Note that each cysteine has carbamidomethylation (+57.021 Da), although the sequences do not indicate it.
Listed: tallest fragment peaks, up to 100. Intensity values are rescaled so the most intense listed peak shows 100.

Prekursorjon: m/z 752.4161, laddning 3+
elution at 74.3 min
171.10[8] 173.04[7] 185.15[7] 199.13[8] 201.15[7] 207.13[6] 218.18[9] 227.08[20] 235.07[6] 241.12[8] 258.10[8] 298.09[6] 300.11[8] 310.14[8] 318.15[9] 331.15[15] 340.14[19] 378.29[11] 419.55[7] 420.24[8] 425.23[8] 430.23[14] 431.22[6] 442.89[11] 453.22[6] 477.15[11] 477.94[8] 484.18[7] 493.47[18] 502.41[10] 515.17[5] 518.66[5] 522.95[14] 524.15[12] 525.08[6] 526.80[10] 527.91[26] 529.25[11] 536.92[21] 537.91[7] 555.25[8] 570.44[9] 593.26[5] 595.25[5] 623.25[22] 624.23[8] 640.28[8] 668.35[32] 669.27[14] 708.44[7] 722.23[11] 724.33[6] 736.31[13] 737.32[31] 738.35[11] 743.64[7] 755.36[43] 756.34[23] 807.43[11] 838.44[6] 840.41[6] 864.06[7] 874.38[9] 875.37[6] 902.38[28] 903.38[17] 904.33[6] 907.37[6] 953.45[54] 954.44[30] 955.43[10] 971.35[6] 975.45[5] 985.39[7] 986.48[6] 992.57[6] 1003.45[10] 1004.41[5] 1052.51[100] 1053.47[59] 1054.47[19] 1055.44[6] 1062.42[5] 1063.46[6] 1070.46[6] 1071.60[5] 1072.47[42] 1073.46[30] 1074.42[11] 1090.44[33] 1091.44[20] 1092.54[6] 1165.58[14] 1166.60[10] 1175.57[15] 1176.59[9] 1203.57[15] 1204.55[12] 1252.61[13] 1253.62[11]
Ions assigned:
218.18 → y2
331.15 → y3
430.23 → y4
529.25 → y5
640.28 → y6
737.32 → y7
838.44 → y8
953.45 → y9
477.15 → y9++
1052.51 → y10
526.80 → y10++
1165.58 → y11
1252.61 → y12
258.10 → b2
484.18 → b4
555.25 → b5
668.35 → b6
755.36 → b7
378.29 → b7++
902.38 → b8
1003.45 → b9
502.41 → b9++
1090.44 → b10
1203.57 → b11
864.06 → b16++
623.25 → y6-NH3
241.12 → b2-NH3
985.39 → b9-H2O
1072.47 → b10-H2O
536.92 → b10-H2O++
593.26 → b11-H2O++
874.38 → a8
975.45 → a9
431.22 → y4 M+1
624.23 → y6-NH3 M+1
669.27 → b6 M+1
756.34 → b7 M+1
903.38 → b8 M+1
954.44 → y9 M+1
1004.41 → b9 M+1
1053.47 → y10 M+1
1073.46 → b10-H2O M+1
1091.44 → b10 M+1
1166.60 → y11 M+1
1204.55 → b11 M+1
1253.62 → y12 M+1
Match: TRPEALSFTSIVDTPE[Dehydrated]VVLAK
Assignment confidence: 0.65
Alternative assignments: TRPEALSFTSIVDT[Dehydrated]PEVVLAK, 0.20; TRPEALSFTSIVD[Dehydrated]TPEVVLAK, 0.05
Protein: Nebulin (NEB, P20929)
Measured neutral mass: 2254.226 Da

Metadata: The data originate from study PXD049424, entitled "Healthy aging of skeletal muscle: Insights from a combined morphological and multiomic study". This one is from Homo sapiens. Sample details: material: skeletal muscle biopsy; clinical group: healthy (no neuromuscular disorder); extract: whole tissue protein lysate, tryptic digest. Protein digestion was performed with trypsin. The instrument in this experiment was Orbitrap Fusion Lumos; ions were fragmented by HCD. Expect fragment mass errors of up to 0.5 m/z.